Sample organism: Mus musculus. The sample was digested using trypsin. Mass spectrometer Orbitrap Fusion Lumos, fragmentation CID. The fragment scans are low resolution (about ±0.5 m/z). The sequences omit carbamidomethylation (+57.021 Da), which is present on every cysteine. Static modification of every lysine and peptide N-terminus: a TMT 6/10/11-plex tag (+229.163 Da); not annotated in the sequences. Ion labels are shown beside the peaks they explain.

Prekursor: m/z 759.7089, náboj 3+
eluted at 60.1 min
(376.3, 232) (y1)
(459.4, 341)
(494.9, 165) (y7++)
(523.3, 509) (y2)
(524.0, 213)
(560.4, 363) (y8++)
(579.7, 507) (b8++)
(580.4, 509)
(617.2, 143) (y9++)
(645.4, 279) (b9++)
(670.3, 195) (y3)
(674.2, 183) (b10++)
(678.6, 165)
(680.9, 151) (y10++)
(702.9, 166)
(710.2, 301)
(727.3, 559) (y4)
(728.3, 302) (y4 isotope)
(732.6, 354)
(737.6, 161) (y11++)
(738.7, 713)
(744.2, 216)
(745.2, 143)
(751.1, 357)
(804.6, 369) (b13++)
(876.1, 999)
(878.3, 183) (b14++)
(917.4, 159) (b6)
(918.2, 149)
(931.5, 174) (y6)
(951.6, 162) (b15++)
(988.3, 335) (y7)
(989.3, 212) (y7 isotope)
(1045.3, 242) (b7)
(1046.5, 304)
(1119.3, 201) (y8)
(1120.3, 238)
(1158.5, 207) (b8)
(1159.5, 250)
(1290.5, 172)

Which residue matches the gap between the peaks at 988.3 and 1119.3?
The residue mass of methionine (M) is 131.0, which matches the gap of 131.0.

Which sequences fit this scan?
VADECIQIMGGM[Oxidation]GFM[Oxidation]K - 98%

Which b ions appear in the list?
b6, b7, b8, b9, b10, b13, b14 and b15.